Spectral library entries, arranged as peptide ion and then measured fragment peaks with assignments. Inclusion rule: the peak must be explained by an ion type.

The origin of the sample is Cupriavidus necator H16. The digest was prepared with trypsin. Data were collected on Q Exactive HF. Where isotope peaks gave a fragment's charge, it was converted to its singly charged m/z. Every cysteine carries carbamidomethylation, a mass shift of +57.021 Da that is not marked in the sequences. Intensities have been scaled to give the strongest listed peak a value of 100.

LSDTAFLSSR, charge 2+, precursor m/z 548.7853
    112.087 = 31 = imm. R-NH3
    120.081 = 65 = imm. F
    158.093 = 29 = y1-NH3
    173.129 = 100 = a2
    175.119 = 98 = y1
    183.113 = 38 = b2-H2O
    201.125 = 73 = b2
    217.082 = 21 = internal DT
    245.125 = 24 = y2-NH3
    262.152 = 22 = y2
    298.143 = 25 = b3-H2O
    349.184 = 57 = y3
    462.266 = 54 = y4
    609.340 = 86 = y5
    680.372 = 73 = y6
    781.420 = 58 = y7
    896.444 = 98 = y8
    983.480 = 92 = y9
Posterior probability: 0.99

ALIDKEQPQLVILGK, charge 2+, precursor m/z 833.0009
    129.102 = 100 = y1-H2O
    130.087 = 21 = y1-NH3
    147.113 = 30 = y1
    157.134 = 78 = a2
    185.129 = 83 = b2
    185.167 = 7 = internal LV-CO
    186.125 = 9 = y2-H2O
    187.107 = 8 = y2-NH3
    204.135 = 95 = y2
    213.160 = 7 = internal LV
    226.120 = 36 = internal QP
    244.130 = 24 = internal DK
    298.212 = 11 = b3
    317.219 = 56 = y3
    339.203 = 17 = internal PQL
    357.213 = 9 = internal IDK
    430.303 = 29 = y4
    438.271 = 16 = internal PQLV
    529.369 = 10 = y5
    551.352 = 7 = internal PQLVI
    652.371 = 7 = b6-H2O
    670.377 = 14 = b6
    798.437 = 17 = b7
    867.566 = 38 = y8
    1023.549 = 8 = b9
    1124.656 = 12 = y10
    1136.628 = 7 = b10
Posterior probability: 0.99

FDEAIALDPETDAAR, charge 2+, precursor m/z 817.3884
    102.056 = 12 = imm. E
    120.081 = 66 = imm. F
    175.120 = 18 = y1
    201.088 = 18 = internal EA
    235.109 = 17 = a2
    245.077 = 12 = internal DE
    263.103 = 48 = b2
    316.114 = 32 = internal DEA
    317.192 = 18 = y3
    392.146 = 31 = b3
    443.180 = 8 = internal DPET
    463.184 = 27 = b4
    759.366 = 100 = y7
    874.380 = 25 = y8
    987.463 = 21 = y9
    1058.521 = 27 = y10
Posterior probability: 0.99